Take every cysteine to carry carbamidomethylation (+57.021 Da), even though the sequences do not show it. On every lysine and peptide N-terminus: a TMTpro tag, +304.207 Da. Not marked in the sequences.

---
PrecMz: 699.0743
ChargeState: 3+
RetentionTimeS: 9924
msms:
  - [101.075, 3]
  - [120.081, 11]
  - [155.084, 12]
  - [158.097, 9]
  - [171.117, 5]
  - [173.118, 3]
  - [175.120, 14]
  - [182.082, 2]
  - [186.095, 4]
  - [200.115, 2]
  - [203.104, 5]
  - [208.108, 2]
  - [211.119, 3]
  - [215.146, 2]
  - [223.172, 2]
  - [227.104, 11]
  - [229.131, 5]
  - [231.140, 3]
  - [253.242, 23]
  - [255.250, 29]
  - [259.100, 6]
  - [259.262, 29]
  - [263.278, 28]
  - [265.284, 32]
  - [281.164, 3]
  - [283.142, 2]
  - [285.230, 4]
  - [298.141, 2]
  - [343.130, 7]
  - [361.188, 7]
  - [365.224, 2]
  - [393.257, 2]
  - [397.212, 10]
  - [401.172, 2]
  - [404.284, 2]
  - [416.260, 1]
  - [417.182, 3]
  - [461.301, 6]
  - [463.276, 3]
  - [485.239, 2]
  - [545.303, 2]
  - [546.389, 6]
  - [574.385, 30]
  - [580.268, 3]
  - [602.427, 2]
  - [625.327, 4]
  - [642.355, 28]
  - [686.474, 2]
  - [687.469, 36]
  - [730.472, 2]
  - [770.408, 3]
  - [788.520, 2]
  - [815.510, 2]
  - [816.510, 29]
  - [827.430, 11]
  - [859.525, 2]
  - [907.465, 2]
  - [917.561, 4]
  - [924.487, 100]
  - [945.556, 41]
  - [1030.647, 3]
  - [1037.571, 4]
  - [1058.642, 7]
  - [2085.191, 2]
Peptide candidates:
1) VGLLEELLPGQPEAVAR	near certain
Modifications: only the fixed ones; Molecular formula: C88[13C]7H160N22[15N]2O28; Share of listed intensity explained: 57%; Bond coverage: 15 of 16; Source protein: Glutathione synthetase (Gss, G3HAP7); Protein's organism: Cricetulus griseus; Observed mass: 2094.201 Da
Marked peaks: 175.120 is y1; 173.118 is y3²⁺; 416.260 is y4; 545.303 is y5; 642.355 is y6; 770.408 is y7; 827.430 is y8; 924.487 is y9; 1037.571 is y10; 404.284 is b1; 461.301 is b2; 574.385 is b3; 687.469 is b4; 816.510 is b5; 945.556 is b6; 1058.642 is b7; 229.131 is y2-NH3; 625.327 is y6-NH3; 907.465 is y9-NH3; 546.389 is a3; 788.520 is a5; 917.561 is a6; 1030.647 is a7; 227.104 is int PE; 298.141 is int PEA; 580.268 is int PGQPEA

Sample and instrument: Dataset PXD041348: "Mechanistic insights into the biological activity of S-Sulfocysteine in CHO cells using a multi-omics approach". This one is from Cricetulus griseus. Sample details: run type: fraction series; strain: CHO-K1 GS; material: cells; extract: tryptic peptides, high pH reversed-phase fraction; fraction: fraction 3. The enzyme used for digestion was trypsin. Run on timsTOF Pro.